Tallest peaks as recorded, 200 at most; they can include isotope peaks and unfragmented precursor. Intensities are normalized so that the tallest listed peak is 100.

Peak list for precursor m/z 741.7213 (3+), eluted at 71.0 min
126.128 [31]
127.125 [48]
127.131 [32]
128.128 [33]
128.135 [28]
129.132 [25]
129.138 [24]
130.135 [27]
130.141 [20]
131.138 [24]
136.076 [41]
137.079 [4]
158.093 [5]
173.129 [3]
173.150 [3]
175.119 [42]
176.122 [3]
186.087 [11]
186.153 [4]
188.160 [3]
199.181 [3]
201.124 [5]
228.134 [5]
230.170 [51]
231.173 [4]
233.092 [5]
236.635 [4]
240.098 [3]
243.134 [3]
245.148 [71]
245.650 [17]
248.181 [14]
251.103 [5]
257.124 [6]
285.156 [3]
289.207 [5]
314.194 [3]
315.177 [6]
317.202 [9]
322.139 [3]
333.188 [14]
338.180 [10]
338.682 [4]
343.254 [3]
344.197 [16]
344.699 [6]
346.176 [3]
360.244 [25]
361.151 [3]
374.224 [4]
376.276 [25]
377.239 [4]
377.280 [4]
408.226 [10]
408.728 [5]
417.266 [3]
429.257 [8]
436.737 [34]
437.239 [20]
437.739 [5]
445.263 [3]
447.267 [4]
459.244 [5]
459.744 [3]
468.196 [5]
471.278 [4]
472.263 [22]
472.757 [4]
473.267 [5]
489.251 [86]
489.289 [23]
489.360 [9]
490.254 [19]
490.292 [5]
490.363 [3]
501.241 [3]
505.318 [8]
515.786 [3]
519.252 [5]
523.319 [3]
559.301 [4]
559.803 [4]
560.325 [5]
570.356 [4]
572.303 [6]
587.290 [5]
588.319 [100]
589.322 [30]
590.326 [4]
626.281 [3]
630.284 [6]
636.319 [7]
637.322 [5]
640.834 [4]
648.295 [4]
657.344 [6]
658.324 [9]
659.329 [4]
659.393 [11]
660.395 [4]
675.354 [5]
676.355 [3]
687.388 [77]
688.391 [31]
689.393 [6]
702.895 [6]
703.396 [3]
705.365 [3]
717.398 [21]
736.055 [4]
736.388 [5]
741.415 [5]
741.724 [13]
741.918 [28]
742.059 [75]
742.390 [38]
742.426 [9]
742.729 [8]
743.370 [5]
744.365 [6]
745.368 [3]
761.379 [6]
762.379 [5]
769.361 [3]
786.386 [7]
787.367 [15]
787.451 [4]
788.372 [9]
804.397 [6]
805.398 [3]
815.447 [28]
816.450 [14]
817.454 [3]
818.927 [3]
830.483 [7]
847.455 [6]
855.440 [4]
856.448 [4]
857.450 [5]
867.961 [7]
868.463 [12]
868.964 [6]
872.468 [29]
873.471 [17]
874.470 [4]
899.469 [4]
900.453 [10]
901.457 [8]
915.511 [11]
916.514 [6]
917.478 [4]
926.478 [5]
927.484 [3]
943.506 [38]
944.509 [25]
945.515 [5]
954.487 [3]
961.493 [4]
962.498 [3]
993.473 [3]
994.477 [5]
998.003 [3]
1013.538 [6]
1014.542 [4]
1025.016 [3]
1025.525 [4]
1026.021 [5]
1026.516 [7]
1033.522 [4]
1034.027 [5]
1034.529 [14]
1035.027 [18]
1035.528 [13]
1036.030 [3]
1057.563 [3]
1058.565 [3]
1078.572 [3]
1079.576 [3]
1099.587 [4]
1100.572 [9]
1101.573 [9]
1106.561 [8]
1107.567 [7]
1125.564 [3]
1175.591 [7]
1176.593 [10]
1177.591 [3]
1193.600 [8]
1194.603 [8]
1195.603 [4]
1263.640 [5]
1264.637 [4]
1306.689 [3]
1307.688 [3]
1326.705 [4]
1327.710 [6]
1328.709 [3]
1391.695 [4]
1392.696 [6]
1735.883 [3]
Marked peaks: y1 +R = 175.119; y4 +GTR = 489.289; y4²⁺ = 245.148; y6 +AD = 675.354; y6²⁺ = 338.180; y7 +E = 804.397; y8 +I = 917.478; y8²⁺ = 459.244; y9²⁺ +L = 515.786; y10²⁺ +S = 559.301; y11²⁺ +Y = 640.834; y16²⁺ = 867.961; b1 +(tmt)-S = 317.202; b2 +G = 374.224; b3 +D = 489.251; b4 +V = 588.319; b5 +V = 687.388; b6 +Q = 815.447; b7 +G = 872.468; b8 +A = 943.506; b9 +Y = 1106.561; b10 +S = 1193.600; b11 +L = 1306.689; y1-NH3 = 158.093; y2-NH3 = 314.194; y4-H2O = 471.278; y4-NH3 = 472.263; y4-NH3²⁺ = 236.635; y5-NH3 = 587.290; y6-H2O = 657.344; y6-NH3 = 658.324; y7-H2O = 786.386; y7-NH3 = 787.367; y8-H2O = 899.469; y8-NH3 = 900.453; y9-NH3 = 1013.538; y10-H2O = 1099.587; y10-NH3 = 1100.572; y11-NH3 = 1263.640; y13-NH3 = 1391.695; b7-NH3 = 855.440; b8-NH3 = 926.478; b10-H2O = 1175.591; a1 = 289.207; a4 = 560.325; a5 = 659.393; a6 = 787.451; a8 = 915.511; a9 = 1078.572; prec-NH3³⁺ = 736.055; prec³⁺ = 741.724; SL-CO internal = 173.129; QG internal = 186.087; SL internal = 201.124; VQ internal = 228.134; YS-H2O internal = 233.092; IE internal = 243.134; YS internal = 251.103; QGA internal = 257.124; VQG internal = 285.156; GTR internal = 315.177; AYS internal = 322.139; imm. Y = 136.076; intact tag = 230.170; reporter = 126.128; reporter = 127.125; reporter = 127.131; reporter = 128.128; reporter = 128.135; reporter = 129.132; reporter = 129.138; reporter = 130.135; reporter = 130.141; reporter = 131.138; imm. Y M+1 = 137.079; y1 M+1 = 176.122; intact tag M+1 = 231.173; y4²⁺ M+1 = 245.650; y6²⁺ M+1 = 338.682; y8²⁺ M+1 = 459.744; y4-NH3 M+1 = 473.267; b3 M+1 = 490.254; y4 M+1 = 490.292; y10²⁺ M+1 = 559.803; b4 M+1 = 589.322; b4 M+2 = 590.326; y6-NH3 M+1 = 659.329; a5 M+1 = 660.395; y6 M+1 = 676.355; b5 M+1 = 688.391; b5 M+2 = 689.393; prec-NH3³⁺ M+1 = 736.388; y7-NH3 M+1 = 788.372; y7 M+1 = 805.398; b6 M+1 = 816.450; b6 M+2 = 817.454; b7-NH3 M+1 = 856.448; y16²⁺ M+1 = 868.463; y16²⁺ M+2 = 868.964; b7 M+1 = 873.471; b7 M+2 = 874.470; y8-NH3 M+1 = 901.457; a8 M+1 = 916.514; b8-NH3 M+1 = 927.484; b8 M+1 = 944.509; b8 M+2 = 945.515; y9-NH3 M+1 = 1014.542; a9 M+1 = 1079.576; y10-NH3 M+1 = 1101.573; b9 M+1 = 1107.567; b10 M+1 = 1194.603; b10 M+2 = 1195.603; y11-NH3 M+1 = 1264.637; b11 M+1 = 1307.688; y13-NH3 M+1 = 1392.696
Candidate: (tmt)-SGDVVQGAYSLIEADGTRR (99%)
Modifications: a TMT 6/10/11-plex tag on the N-terminus
Formula: C91[13C]4H156N27[15N]O33
Theoretical neutral mass: 2222.1494 Da
Mass error: -3.3 ppm
Matched intensity: 69%

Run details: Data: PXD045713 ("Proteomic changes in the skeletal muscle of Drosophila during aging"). The sample was obtained from Drosophila melanogaster. The sample: run type: fraction series; strain: w1118; material: thorax (skeletal muscle), male; mixed conditions: age 1 week and 8 weeks; fraction: 15. The digesting enzyme was trypsin. The instrument in this experiment was Orbitrap Fusion; ions were fragmented by HCD.